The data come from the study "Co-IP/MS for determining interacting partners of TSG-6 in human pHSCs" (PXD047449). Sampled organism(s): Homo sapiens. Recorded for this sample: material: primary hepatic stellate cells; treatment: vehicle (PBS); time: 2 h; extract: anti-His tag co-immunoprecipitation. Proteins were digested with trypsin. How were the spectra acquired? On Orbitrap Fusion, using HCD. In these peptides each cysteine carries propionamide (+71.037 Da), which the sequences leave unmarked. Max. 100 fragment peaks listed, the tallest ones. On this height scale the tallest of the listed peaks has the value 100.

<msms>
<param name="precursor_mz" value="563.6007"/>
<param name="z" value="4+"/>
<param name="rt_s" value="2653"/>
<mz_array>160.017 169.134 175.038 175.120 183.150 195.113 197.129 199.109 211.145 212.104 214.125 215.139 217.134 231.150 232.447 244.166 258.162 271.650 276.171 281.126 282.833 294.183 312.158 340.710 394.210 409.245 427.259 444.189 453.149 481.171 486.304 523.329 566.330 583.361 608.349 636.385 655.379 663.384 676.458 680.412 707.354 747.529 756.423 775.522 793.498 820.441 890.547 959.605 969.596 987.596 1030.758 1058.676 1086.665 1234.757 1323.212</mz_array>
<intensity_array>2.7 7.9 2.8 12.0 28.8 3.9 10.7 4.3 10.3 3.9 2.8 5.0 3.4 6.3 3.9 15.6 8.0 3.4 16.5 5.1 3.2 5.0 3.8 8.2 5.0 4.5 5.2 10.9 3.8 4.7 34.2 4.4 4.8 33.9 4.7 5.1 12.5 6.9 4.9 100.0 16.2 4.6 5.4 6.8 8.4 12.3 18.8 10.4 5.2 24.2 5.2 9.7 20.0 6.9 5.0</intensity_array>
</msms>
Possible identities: {"KFPVDLRLPPVVPLPPPTLR": 0.90}
Modified residues: none | Calculated monoisotopic mass: 2250.3616 Da | Explained intensity: 59% | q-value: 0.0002 | Measured neutral mass: 2250.374 Da | Residues the ladder does not order: K1-F2, P3-L8, P9-V12, P17-L19
Labelled peaks: 169.13 -> int. PV-CO | 175.12 -> y1 | 183.15 -> int. LP-CO | 195.11 -> int. PP | 197.13 -> int. PV | 199.11 -> int. PT | 211.15 -> int. LP | 215.14 -> int. TL | 258.16 -> b2-H2O | 276.17 -> b2 | 294.18 -> int. PPV | 312.16 -> int. PVD | 340.71 -> y6++ | 409.25 -> int. PPTL | 486.30 -> y4 | 566.33 -> y5-NH3 | 583.36 -> y5 | 663.38 -> y6-NH3 | 680.41 -> y6 | 793.50 -> y7 | 890.55 -> y8 | 969.60 -> b8